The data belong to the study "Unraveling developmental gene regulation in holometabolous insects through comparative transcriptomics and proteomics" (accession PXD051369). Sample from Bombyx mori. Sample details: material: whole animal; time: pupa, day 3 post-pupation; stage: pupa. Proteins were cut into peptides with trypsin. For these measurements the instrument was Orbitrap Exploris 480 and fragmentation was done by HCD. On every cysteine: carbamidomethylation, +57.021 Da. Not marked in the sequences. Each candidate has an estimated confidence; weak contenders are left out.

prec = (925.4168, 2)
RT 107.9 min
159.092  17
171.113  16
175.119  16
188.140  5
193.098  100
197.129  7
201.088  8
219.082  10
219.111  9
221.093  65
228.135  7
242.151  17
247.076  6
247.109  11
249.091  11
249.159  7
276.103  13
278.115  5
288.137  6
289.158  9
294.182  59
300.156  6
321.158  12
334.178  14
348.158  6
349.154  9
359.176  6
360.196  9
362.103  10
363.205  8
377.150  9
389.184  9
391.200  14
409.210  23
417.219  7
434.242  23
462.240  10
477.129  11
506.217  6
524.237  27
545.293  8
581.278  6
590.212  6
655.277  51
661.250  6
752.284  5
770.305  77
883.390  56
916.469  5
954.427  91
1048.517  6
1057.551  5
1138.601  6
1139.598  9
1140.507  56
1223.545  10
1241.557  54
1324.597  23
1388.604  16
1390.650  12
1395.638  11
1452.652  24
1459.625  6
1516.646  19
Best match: GYLGAM[Oxidation]TWAIDMDDFK
Posterior probability: 0.90
Chemical formula: C83H120N18O26S2 | Calculated monoisotopic mass: 1848.8063 Da | Bond coverage: 13 of 15 | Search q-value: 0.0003 | Residues the ladder does not order: G1-Y2, F15-K16
What each peak is:
193.098  a2
954.427  y8
770.305  y6
221.093  b2
294.182  y2
883.390  y7
1140.507  y9
1241.557  y10
655.277  y5
524.237  y4
1452.652  y13-CH4SO
409.210  y3
434.242  a5
1324.597  y11-CH4SO
1516.646  y13
242.151  internal LGA
159.092  W immonium
171.113  internal LG
1388.604  y11
391.200  b4
334.178  b3
276.103  internal GAM[Oxidation]
249.091  internal M[Oxidation]T
1395.638  y12-CH4SO
477.129  internal DMDD
219.082  internal AM[Oxidation]
462.240  b5
362.103  internal DMD
1223.545  y10-H2O
377.150  internal GAM[Oxidation]T
389.184  internal LGAM[Oxidation]
363.205  a4
1459.625  y12
288.137  internal TW
247.076  internal DM
359.176  internal TWA
300.156  internal AID